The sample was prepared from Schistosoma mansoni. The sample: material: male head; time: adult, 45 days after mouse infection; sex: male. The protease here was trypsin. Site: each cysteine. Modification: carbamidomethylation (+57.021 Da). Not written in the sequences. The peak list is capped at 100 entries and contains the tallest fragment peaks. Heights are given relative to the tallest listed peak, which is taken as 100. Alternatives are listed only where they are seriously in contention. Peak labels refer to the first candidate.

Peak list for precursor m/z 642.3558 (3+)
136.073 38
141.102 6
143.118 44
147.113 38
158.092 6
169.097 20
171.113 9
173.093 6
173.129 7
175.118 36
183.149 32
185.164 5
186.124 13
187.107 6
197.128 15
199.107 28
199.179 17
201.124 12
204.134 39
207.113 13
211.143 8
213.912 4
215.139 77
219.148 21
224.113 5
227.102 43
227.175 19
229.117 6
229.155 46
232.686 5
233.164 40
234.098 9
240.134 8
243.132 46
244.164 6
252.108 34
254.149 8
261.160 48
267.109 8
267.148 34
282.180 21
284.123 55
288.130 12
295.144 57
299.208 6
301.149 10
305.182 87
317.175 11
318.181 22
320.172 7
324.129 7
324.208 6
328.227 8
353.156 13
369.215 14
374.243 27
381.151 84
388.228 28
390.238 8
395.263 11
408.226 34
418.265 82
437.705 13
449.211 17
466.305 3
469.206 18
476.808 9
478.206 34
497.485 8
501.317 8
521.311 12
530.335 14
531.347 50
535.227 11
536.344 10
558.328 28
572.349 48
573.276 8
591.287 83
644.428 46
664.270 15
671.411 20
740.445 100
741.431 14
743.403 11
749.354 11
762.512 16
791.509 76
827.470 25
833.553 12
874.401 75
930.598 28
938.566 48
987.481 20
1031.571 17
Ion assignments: 147.113 is y1, 204.134 is y2, 305.182 is y3, 418.265 is y4, 531.347 is y5, 644.428 is y6, 791.509 is y7, 938.566 is y8, 252.108 is b3, 381.151 is b4, 478.206 is b5, 591.287 is b6, 874.401 is b9, 437.705 is b9++, 987.481 is b10, 186.124 is y2-H2O, 187.107 is y2-NH3, 201.124 is y4-NH3++, 234.098 is b3-H2O, 573.276 is b6-H2O, 224.113 is a3, 353.156 is a4, 284.123 is internal PEG, 318.181 is internal GIF, 324.129 is internal GHE, 374.243 is internal FLL, 408.226 is internal IFF, 521.311 is internal IFFL
Potential peptides:
1) GGHEPLPEGIFFLLLTGK [99%]
Molecular formula: C92H141N21O24
Precursor error: -0.1 ppm
Share of listed intensity explained: 43%
Bond coverage: 13 of 17
Organism: Schistosoma mansoni
Precursor neutral mass: 1924.046 Da
Residues the ladder does not order: G1-H3, P7-G9